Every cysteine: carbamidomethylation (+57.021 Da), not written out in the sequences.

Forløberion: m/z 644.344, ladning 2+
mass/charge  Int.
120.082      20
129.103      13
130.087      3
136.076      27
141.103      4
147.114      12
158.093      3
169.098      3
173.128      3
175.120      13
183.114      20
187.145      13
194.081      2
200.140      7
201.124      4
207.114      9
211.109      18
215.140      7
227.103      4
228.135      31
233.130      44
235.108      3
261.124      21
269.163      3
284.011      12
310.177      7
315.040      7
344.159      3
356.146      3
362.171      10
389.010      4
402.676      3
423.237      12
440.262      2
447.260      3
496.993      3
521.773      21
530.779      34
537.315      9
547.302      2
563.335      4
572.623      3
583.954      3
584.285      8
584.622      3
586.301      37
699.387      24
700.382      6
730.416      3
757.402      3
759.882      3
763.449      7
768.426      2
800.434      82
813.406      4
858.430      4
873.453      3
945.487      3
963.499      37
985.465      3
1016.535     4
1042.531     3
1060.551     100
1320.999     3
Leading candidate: LNPYTLYTFR
How sure: almost certain, 99%
Chemical formula: C62H90N14O16; Theoretical neutral mass: 1286.6659 Da; Explained intensity: 73%; Bonds covered: 7 of 9; Protein: Leukemia inhibitory factor receptor (LIFR, P42702); Position in protein: 499-508; Species: Homo sapiens; Neutral mass: 1286.673 Da; Order taken from the database: L1-N2, T8-F9
Peak annotations:
imm(F)	120.082
imm(Y)	136.076
y1-NH3	158.093
y1	175.120
internal-TL-CO	187.145
a2	200.140
b2-NH3	211.109
internal-TL	215.140
b2	228.135
internal-PY-CO	233.130
internal-PY	261.124
internal-PYT	362.171
y3	423.237
y8-H2O++	521.773
y8++	530.779
y4	586.301
y5	699.387
y6	800.434
y7-H2O	945.487
y7	963.499
y8	1060.551

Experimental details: Sampled organism(s): Homo sapiens. Proteolysis was carried out with trypsin. Frag. method: HCD.